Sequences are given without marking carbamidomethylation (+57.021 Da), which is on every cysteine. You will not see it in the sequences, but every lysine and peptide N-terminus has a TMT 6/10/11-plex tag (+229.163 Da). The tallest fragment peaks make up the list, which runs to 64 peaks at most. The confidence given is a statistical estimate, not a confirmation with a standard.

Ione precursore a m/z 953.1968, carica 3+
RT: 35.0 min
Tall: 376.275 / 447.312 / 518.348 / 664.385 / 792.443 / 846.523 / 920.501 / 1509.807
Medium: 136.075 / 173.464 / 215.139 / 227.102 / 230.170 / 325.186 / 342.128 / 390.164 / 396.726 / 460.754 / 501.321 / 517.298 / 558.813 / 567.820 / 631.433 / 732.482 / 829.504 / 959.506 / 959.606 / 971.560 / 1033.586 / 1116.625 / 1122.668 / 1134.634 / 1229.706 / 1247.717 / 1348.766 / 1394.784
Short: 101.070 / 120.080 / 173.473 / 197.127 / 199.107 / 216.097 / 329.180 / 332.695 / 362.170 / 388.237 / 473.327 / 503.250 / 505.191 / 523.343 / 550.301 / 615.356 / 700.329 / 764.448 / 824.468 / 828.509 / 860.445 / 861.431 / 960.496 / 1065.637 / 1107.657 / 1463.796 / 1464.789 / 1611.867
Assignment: ASLYQQLTLFDPEYINTIAAK (confidence 99%)
Modified residues: only the fixed ones; Chemical formula: C127[13C]8H211N27[15N]2O38; Calculated mass: 2856.5679 Da; Intensity explained: 81%; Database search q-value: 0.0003; Protein: UDP-N-acetylglucosamine diphosphorylase (CTHT_0058610, G0SCW5); Location: 42-62; Observed mass: 2856.569 Da; Residues whose order the peaks leave open: A1-S2, P12-E13
Assignments:
ion	m/z
immonium Q	101.070
immonium F	120.080
immonium Y	136.075
int(LT-H2O)	197.127
int(PE-CO)	199.107
int(LT)	215.139
int(NT)	216.097
int(PE)	227.102
tag ion	230.170
int(INT)	329.180
int(DPE)	342.128
y1	376.275
b2	388.237
int(PEY)	390.164
y2	447.312
a3	473.327
b3	501.321
int(PEYI)	503.250
int(DPEY)	505.191
y3	518.348
y4	631.433
b4	664.385
y5	732.482
a5	764.448
b5	792.443
y6-H2O	828.509
y6-NH3	829.504
y6	846.523
b6	920.501
y7	959.606
b7	1033.586
b8-H2O	1116.625
y8	1122.668
b8	1134.634
b9-H2O	1229.706
b9	1247.717
y10	1348.766
b10	1394.784
y11	1463.796
y11 M+1	1464.789
b11	1509.807

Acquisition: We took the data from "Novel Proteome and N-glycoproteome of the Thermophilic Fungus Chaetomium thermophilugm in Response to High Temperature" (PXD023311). Taxonomy: Thermochaetoides thermophila. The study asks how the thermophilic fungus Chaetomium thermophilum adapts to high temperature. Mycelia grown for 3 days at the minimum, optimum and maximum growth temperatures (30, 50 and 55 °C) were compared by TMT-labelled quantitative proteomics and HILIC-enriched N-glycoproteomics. Conditions of this sample: strain: CGMCC 3.17990; material: mycelium; medium: CCM medium; time: 3 days growth; temperature: 30, 50 and 55 °C mixed in one TMT set; fraction: 8. Digestion: trypsin. How were the spectra acquired? On Q Exactive Plus, using HCD.